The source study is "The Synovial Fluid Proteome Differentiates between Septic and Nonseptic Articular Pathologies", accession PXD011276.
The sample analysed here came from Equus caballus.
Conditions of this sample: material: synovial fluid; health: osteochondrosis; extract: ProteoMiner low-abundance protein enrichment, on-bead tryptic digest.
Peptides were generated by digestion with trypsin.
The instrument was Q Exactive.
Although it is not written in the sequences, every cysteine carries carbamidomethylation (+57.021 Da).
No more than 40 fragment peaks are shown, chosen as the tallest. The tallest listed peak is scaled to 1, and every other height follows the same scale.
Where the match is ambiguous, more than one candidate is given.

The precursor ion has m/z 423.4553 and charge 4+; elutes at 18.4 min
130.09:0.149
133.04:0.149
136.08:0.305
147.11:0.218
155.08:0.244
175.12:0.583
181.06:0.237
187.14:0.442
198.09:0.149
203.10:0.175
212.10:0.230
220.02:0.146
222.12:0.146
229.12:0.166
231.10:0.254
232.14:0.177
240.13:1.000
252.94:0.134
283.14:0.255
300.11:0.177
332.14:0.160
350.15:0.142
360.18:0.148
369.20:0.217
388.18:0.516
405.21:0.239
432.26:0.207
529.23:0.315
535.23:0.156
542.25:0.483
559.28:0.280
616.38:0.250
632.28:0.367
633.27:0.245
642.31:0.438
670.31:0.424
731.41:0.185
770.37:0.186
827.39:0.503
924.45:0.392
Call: CRAPGQPPGGALCHGR
Probability correct: 0.99
Modifications: only the fixed ones | Theoretical neutral mass: 1689.7940 Da | Matched intensity: 49% | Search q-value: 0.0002 | Precursor neutral mass: 1689.792 Da | Stretches of unproven order: C1-A3, P4-G5, G10-A11
Peak annotations:
133.04 → a1
155.08 → PG internal
175.12 → y1
212.10 → PGG internal
232.14 → y2
283.14 → PGQ internal
300.11 → b2-NH3
360.18 → a3
369.20 → y3
388.18 → b3
529.23 → y4
542.25 → b5
642.31 → y5
670.31 → b6
770.37 → y7
827.39 → y8
924.45 → y9